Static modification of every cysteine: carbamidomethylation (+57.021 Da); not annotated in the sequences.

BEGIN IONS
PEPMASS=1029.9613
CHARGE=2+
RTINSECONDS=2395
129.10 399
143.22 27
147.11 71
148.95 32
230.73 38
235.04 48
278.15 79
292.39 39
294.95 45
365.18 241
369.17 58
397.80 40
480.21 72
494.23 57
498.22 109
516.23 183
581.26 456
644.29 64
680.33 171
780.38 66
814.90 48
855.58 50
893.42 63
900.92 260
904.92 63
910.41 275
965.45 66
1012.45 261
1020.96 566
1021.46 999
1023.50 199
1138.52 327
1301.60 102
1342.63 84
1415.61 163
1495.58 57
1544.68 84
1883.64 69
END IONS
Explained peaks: 147.11 = y1 +K; 278.15 = y2 +M; 365.18 = y3 +S; 494.23 = y4 +E; 581.26 = y5 +S; 680.33 = y6 +V; 910.41 = y8 +TE; 1023.50 = y9 +L; 1138.52 = y10 +D; 1301.60 = y11 +Y; 1415.61 = y12 +N; 900.92 = y15^2+ +KEQ; 965.45 = y16^2+ +E; 516.23 = b4; 644.29 = b5 +Q; 129.10 = y1-18; 369.17 = b3-18; 498.22 = b4-18; 1020.96 = parent-18^2+; 1021.46 = parent-17^2+
Peptide: EEKEQNYDLTEVSESMK - 99%
PTMs: none
Elemental formula: C85H135N21O36S
Intensity explained: 80%
Cleavages seen: 14 of 16
Residues the ladder does not order: K3-E4, T10-E11

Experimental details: Organism(s): Homo sapiens. Proteolysis: trypsin. Peptide fragmentation: HCD.